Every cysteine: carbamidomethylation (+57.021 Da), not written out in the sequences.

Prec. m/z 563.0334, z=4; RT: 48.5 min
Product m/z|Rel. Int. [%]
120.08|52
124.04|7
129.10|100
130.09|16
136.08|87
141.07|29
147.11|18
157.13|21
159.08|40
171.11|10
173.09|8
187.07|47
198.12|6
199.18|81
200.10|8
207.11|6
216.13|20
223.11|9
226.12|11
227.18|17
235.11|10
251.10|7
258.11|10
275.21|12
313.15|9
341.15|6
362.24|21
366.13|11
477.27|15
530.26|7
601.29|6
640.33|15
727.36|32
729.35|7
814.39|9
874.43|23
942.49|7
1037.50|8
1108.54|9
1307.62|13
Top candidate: IIGEATDNKAQAYFSYDSKK (0.99)
Mods: none
Formula: C100H153N25O34
Monoisotopic mass: 2248.1012 Da
Mass error: +1.5 ppm
Bonds covered: 12 of 19
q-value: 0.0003
Source protein: Pyruvate ferredoxin/flavodoxin oxidoreductase family protein (TDE_0665, Q73PY0)
Protein positions: 448-467
Observed mass: 2248.104 Da
Stretches of unproven order: G3-N8, A10-Q11
Peak assignments: 129.10 y1-H2O+ | 136.08 imm Y | 199.18 a2+ | 120.08 imm F | 187.07 internal-GE | 159.08 internal-GE-CO | 727.36 y6+ | 874.43 y7+ | 362.24 y3+ | 216.13 internal-SK | 147.11 y1+ | 227.18 b2+ | 130.09 y1-NH3+ | 640.33 y5+ | 477.27 y4+ | 275.21 y2+ | 366.13 internal-SYD | 171.11 internal-IG | 258.11 internal-GEA | 235.11 internal-AY | 223.11 internal-SY-CO | 814.39 b8+ | 1108.54 y9+ | 1037.50 y8+ | 200.10 internal-AQ | 173.09 internal-AT | 942.49 b9+ | 251.10 internal-SY | 207.11 internal-AY-CO | 198.12 internal-SK-H2O

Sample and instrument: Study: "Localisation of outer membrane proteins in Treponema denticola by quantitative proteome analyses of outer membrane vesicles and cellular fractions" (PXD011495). The sample under study is from Treponema denticola ATCC 35405. SDS-PAGE for 6 min, in-gel trypsin digestion, Orbitrap (Q Exactive) LC-MS/MS, label-free quantification with MaxQuant. Conditions of this sample: strain: ATCC 35405. The digestion used trypsin. Instrument = Q Exactive; fragmentation = HCD.